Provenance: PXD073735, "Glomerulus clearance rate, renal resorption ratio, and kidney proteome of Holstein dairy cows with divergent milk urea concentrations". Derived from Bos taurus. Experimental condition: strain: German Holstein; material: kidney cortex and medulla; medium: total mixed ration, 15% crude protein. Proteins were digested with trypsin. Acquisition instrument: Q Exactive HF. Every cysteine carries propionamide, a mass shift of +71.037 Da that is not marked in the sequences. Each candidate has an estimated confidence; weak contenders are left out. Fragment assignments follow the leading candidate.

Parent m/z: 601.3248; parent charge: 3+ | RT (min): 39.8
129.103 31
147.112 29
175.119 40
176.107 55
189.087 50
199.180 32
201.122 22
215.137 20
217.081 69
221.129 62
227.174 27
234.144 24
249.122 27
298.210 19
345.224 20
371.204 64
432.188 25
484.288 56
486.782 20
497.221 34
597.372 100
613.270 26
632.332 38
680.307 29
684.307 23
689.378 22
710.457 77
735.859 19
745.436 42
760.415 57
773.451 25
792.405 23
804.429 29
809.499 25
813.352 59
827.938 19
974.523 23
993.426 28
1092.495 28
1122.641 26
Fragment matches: y1-18 (129.103), y1 (147.112), internal TD-28 (189.087), internal II-28 (199.180), internal TD (217.081), a2 (221.129), internal II (227.174), y2 (234.144), b2 (249.122), y3 (371.204), internal CKE (432.188), y4 (484.288), b8^2 (497.221), y5 (597.372), b5 (680.307), y6 (710.457), y14^2 (827.938), b8 (993.426), b9 (1092.495), y10 (1122.641)
Top candidate: FTCKEPTDVIIIHSK (prob. 0.99)
Molecular formula: C81H132N20O24S
Monoisotopic mass: 1800.9444 Da
Matched intensity: 58%
Cleavages seen: 10 of 14
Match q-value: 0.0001
Protein match: Aminopeptidase N (ANPEP, P79098)
Species: Bos taurus
Observed mass: 1800.953 Da
Residues the ladder does not order: C3-E5, P6-D8